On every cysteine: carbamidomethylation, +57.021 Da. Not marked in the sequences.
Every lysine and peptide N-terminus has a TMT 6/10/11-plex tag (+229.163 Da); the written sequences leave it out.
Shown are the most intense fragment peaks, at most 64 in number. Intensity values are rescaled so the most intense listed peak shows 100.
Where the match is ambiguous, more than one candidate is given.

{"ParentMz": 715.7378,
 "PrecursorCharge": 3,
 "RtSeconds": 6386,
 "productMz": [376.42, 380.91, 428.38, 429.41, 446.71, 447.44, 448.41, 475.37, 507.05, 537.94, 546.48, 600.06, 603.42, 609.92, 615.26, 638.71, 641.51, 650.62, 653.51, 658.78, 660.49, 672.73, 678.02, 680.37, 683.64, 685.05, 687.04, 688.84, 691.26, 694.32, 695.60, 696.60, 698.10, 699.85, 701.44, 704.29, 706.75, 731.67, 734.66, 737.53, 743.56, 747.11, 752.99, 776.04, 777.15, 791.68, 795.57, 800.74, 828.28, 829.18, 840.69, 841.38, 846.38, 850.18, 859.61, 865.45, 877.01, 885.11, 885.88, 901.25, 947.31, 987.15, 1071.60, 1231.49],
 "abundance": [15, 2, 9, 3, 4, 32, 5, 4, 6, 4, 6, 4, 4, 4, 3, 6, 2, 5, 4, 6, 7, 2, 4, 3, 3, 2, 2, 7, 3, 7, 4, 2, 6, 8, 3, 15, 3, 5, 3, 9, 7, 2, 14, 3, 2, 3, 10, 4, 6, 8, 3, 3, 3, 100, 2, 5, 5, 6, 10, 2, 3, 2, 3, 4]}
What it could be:
- VVPLVQM[Oxidation]GETDANVAK [confident, 99%]
Molecular formula: C88[13C]8H163N21[15N]2O29S
Precursor mass error: -0.1 ppm
Matched intensity: 46%
Backbone bonds with an ion: 7 of 15
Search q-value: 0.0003
Protein match: Corrinoid adenosyltransferase MMAB (MMAB, Q96EY8)
Measured neutral mass: 2144.192 Da
Residues whose order the peaks leave open: V1-V2, P3-V5, Q6-D11
Ion assignments:
- 376.42: y1
- 428.38: b2
- 447.44: y2
- 448.41: y2 isotope
- 546.48: y3
- 660.49: y4
- 731.67: y5
- 737.53: b5
- 850.18: b14 2+
- 859.61: y14 2+
- 885.88: b15 2+

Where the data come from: Organism: Homo sapiens. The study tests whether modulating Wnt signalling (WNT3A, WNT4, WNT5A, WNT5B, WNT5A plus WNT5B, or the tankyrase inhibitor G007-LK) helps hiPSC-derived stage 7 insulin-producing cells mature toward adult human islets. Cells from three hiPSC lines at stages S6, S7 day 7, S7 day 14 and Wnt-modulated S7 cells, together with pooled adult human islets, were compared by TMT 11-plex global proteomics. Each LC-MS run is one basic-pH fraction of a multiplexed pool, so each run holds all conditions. Conditions of this sample: run type: fraction series; material: hiPSC-derived pancreatic endocrine cells and adult pancreatic islets (mixed in TMT pool); extract: basic pH reversed-phase peptide fraction. Protease used: trypsin. These are CID spectra acquired on Orbitrap Fusion. Fragment tolerance: 0.5 m/z.